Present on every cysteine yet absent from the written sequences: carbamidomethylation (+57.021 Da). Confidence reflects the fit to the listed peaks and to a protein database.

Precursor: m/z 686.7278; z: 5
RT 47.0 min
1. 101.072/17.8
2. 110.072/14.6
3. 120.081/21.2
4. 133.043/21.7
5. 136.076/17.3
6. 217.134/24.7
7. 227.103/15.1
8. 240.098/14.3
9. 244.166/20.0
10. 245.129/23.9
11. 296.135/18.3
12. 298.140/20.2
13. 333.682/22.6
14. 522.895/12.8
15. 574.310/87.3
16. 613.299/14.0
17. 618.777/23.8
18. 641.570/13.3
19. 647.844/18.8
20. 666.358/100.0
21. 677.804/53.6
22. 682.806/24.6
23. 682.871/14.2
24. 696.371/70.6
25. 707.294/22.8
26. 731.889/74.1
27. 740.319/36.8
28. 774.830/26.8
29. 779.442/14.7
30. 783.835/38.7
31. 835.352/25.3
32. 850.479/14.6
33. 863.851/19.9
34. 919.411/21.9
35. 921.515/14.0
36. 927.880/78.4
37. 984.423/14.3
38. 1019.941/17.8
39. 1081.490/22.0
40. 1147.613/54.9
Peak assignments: 244.166 is y2 +PK; 666.358 is y6; 333.682 is y6++; 779.442 is y7 +L; 850.479 is y8 +A; 921.515 is y9 +A; 1147.613 is y11 +PE; 574.310 is y11++; 647.844 is y12++ +F; 696.371 is y13++ +P; 731.889 is y14++ +A; 296.135 is b3 +ASH; 919.411 is b8; 618.777 is b11++ +PGY; 682.806 is b12++ +Q; 740.319 is b13++ +D; 783.835 is b14++ +S; 522.895 is b14+++; 863.851 is b15++ +C; 927.880 is b16++ +Q; 984.423 is b17++ +I; 1019.941 is b18++ +A; 774.830 is b14-H2O++; 217.134 is internal PF-CO; 227.103 is internal PE; 245.129 is internal PF; 298.140 is internal PEA; 613.299 is internal PFPEAA; 101.072 is imm(Q); 110.072 is imm(H); 120.081 is imm(F); 133.043 is imm(C(cam)); 136.076 is imm(Y)
Candidate sequences: {"ASHPEPHYPGYQDSCQIAPFPEAALPTSHPK": "99%"}
PTMs: only the fixed ones
Molecular formula: C154H221N41O47S
Calculated monoisotopic mass: 3428.5884 Da
Matched intensity: 86%
Cleavages seen: 17 of 30
Residues whose order the peaks leave open: A1-H3, P4-Y8, P9-Y11, P21-E22, P26-H29, P30-K31

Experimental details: Material from Homo sapiens was analysed. Recorded for this sample: strain: U2OS; material: cells; method: Q Exactive HF; fraction: F4. The proteins were cleaved with trypsin. Frag. method: HCD.